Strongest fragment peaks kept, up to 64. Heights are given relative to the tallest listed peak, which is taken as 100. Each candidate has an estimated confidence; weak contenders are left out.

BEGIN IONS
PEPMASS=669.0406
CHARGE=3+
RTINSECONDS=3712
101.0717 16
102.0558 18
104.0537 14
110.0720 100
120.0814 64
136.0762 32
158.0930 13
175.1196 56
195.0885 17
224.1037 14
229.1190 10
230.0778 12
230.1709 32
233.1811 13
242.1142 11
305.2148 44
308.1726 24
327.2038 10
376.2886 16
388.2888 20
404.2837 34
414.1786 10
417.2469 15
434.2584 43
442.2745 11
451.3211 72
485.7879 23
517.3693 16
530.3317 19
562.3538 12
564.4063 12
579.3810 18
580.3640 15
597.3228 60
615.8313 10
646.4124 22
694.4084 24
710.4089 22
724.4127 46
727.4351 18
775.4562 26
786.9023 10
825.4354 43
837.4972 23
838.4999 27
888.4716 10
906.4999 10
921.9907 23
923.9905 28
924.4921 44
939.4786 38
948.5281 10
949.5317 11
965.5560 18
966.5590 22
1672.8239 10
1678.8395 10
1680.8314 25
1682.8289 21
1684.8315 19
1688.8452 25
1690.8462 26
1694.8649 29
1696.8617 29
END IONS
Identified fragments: 451.3211 [y1], 580.3640 [y2], 727.4351 [y3], 442.2745 [y4++], 485.7879 [y5++], 615.8313 [y7++], 404.2837 [b1], 517.3693 [b2], 646.4124 [b3], 775.4562 [b4], 906.4999 [b5], 562.3538 [y2-H2O], 710.4089 [y3-NH3], 376.2886 [a1], 102.0558 [E immonium], 104.0537 [M immonium], 120.0814 [F immonium], 305.2148 [intact tag]
Candidates:
- [TMTpro]-VLEEMESRFEK[TMTpro]: secure, 99%
Modifications: a TMTpro tag on the N-terminus and a TMTpro tag on K11
Chemical formula: C76[13C]14H147N17[15N]4O27S
Calculated monoisotopic mass: 2004.0847 Da
Intensity explained: 28%
Precursor neutral mass: 2004.100 Da
Order not shown by the fragments: none

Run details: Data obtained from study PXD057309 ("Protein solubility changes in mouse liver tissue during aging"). Sample organism: Mus musculus. Sample details: run type: fraction series; material: liver; fraction: 40. Protease for the digest: trypsin. Spectra were recorded on Orbitrap Exploris 480 using HCD fragmentation.